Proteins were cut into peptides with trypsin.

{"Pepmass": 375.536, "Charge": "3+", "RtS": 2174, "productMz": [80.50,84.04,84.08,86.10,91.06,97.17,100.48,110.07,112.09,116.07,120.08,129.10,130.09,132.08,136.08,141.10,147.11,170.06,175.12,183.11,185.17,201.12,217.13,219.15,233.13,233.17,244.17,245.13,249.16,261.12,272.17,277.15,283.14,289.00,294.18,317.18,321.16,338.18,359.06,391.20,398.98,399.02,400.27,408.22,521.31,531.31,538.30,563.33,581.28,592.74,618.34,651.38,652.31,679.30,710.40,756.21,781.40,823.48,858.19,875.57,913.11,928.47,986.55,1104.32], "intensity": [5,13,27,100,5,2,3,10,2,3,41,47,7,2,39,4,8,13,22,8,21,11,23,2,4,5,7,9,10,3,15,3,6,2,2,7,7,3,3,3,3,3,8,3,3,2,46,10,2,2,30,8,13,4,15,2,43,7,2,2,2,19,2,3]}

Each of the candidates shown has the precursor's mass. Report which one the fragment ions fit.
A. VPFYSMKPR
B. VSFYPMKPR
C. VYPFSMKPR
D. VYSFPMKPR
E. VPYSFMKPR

A
b and y ions with a match: 7 for A, 4 for B, 5 for C, 4 for D and 5 for E.

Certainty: very high
Assignments:
* 84.08 = Imm-K-NH3
* 112.09 = Imm-R-NH3
* 120.08 = Imm-F
* 136.08 = Imm-Y
* 175.12 = y1
* 272.17 = y2
* 400.27 = y3
* 531.31 = y4
* 618.34 = y5
* 781.40 = y6
* 928.47 = y7